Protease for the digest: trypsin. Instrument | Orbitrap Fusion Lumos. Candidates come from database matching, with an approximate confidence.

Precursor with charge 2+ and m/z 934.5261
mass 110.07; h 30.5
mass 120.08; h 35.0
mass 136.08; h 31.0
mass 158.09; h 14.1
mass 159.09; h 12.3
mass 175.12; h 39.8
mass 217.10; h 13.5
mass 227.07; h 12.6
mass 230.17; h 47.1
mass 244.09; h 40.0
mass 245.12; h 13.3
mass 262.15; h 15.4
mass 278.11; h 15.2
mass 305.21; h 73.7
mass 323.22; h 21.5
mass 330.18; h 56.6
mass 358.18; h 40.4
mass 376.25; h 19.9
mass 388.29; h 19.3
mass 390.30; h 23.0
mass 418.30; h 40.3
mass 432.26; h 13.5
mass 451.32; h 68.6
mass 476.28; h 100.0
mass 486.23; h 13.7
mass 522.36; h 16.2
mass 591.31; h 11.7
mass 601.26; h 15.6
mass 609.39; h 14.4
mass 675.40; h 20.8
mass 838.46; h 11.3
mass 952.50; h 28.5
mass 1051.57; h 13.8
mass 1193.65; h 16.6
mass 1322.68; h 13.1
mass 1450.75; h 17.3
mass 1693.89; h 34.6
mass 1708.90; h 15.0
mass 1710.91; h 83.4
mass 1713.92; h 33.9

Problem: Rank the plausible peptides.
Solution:
#1 (tmtpro)-IQEYNVLLDTLSR - 0.99

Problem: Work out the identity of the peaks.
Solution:
- 136.08: Imm-Y
- 158.09: y1-NH3
- 175.12: y1
- 245.12: y2-NH3
- 262.15: y2
- 305.21: cleaved tag
- 390.30: a1
- 418.30: b1
- 476.28: y4
- 591.31: y5
- 675.40: b3
- 838.46: b4
- 952.50: b5
- 1051.57: b6
- 1193.65: y10
- 1322.68: y11
- 1450.75: y12

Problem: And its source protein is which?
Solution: Alpha-2-macroglobulin receptor-associated protein (Lrpap1, P55302), residues 186 to 198.